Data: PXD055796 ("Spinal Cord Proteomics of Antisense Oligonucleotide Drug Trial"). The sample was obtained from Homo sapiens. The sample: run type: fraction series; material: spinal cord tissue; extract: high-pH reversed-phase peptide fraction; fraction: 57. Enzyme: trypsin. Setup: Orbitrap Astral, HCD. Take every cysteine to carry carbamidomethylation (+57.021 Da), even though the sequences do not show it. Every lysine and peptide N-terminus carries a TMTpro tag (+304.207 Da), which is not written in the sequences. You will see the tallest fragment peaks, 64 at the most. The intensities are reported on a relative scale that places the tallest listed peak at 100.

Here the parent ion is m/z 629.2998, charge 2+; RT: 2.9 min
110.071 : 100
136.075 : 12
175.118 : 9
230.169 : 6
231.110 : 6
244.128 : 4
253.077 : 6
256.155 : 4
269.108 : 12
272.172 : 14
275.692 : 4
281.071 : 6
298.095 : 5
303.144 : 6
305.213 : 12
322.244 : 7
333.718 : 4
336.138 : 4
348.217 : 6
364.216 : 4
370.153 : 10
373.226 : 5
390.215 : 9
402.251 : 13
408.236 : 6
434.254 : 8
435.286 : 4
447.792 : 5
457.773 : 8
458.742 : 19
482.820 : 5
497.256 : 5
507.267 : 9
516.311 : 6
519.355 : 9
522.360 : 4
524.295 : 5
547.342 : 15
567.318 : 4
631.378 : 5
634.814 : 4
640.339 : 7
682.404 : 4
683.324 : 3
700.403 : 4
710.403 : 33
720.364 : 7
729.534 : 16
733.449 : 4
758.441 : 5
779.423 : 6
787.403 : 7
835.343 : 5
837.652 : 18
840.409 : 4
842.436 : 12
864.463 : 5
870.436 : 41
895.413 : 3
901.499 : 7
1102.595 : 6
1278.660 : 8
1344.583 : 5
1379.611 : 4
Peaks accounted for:
| m/z | ion |
|---|---|
| 434.254 | b1 +E |
| 547.342 | b2 +I |
| 710.403 | b3 +Y |
| 870.436 | b4 +C |
| 370.153 | y3-H2O |
| 519.355 | a2 |
| 682.404 | a3 |
| 842.436 | a4 |
| 110.071 | immonium H |
| 136.075 | immonium Y |
| 305.213 | cleaved tag |
Rank 1: EIYCHMT [low, 55%]
Observed mass: 1256.585 Da